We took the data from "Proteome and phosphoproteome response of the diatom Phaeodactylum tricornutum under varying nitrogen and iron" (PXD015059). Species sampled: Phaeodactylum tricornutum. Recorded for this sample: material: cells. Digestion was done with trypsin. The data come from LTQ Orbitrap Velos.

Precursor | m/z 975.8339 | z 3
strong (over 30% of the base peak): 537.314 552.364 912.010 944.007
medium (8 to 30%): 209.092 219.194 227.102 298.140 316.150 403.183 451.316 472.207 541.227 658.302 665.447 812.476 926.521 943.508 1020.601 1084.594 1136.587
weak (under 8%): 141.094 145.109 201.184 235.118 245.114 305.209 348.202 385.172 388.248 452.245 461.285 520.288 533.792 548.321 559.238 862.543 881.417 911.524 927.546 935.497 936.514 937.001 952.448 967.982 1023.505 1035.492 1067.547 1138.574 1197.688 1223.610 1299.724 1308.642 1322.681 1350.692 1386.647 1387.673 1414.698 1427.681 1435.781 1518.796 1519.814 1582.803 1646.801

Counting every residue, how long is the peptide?
It has 25 residues.

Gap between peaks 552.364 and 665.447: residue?
The gap amounts to 113.083; the matching residue is leucine or isoleucine (L/I) at residue mass 113.084.

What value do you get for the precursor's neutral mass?
2924.480 Da. Working: subtract the proton mass 1.00728 from the m/z, then multiply by 3.

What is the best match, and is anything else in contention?
(ac)-TTASSSVPHLLSGM(ox)EATLGTNM(ox)LTK(itraq8)
Assignment confidence: near certain
Other contenders: none in contention

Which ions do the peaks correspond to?
y1 451.316
y2 552.364
y3 665.447
y4 812.476
y5 926.521
y7 1084.594
y8 1197.688
b2 245.114
b3 316.150
b4 403.183
b10 1023.505
b11 1136.587
b12 1223.610
b14 1427.681
y7-CH4SO 1020.601
y7-H2O++ 533.792
b2-H2O 227.102
b3-H2O 298.140
b4-H2O 385.172
b5-H2O 472.207
b6-H2O 559.238
b7-H2O 658.302
internal-PHL 348.202
internal-PHLL 461.285
internal-PHLLS 548.321
whole tag 305.209

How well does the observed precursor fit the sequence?
Expected m/z 975.8332; deviation +0.7 ppm.

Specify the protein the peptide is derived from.
THIF-type NAD/FAD binding fold domain-containing protein (PTTT1_LOCUS51279, A0A8J9TZ03), residues 2 to 26.

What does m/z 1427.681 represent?
m/z 1427.681 represents b14, namely the first 14 residues (TTASSSVPHLLSGM), charge 1+.

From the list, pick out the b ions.
b2, b3, b4, b10, b11, b12 and b14.